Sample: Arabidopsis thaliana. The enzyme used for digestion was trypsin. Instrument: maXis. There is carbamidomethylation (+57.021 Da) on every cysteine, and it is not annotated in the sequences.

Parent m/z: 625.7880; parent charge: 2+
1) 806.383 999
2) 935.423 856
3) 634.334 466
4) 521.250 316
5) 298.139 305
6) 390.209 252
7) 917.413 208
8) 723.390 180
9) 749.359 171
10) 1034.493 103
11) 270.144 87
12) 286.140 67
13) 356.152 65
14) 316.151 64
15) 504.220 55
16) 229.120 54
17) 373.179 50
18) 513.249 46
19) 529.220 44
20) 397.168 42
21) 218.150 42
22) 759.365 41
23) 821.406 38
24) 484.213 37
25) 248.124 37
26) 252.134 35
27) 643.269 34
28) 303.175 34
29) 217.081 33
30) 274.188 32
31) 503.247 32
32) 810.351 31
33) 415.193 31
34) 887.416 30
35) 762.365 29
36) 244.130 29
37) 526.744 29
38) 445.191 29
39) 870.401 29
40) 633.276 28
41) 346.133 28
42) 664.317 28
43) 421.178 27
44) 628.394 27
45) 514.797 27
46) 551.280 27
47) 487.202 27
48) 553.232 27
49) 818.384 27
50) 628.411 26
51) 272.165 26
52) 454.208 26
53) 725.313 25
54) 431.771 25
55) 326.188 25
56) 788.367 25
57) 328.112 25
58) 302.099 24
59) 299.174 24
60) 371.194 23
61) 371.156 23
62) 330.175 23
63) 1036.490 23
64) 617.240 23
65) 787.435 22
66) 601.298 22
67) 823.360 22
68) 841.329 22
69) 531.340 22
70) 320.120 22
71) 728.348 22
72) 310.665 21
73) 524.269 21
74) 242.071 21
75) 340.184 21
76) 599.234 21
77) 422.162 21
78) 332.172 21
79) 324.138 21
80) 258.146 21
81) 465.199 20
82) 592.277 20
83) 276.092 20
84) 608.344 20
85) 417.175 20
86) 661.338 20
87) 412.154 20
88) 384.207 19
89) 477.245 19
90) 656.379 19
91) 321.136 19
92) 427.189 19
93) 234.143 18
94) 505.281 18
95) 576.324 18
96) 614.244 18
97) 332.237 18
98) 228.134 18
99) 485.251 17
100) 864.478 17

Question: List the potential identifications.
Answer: DTVEGDLMSQR
Conf.: almost certain, 99%

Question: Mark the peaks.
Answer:
217.081  b2
229.120  int VE
286.140  int VEG
298.139  b3-18
302.099  int EGD
303.175  y2
316.151  b3
373.179  y3-17
390.209  y3
445.191  b4
504.220  y4-17
521.250  y4
599.234  b6-18
617.240  b6
634.334  y5
749.359  y6
788.367  y7-18
806.383  y7
917.413  y8-18
935.423  y8
1034.493  y9

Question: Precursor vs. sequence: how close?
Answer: Computed m/z 625.7877, giving +0.5 ppm error.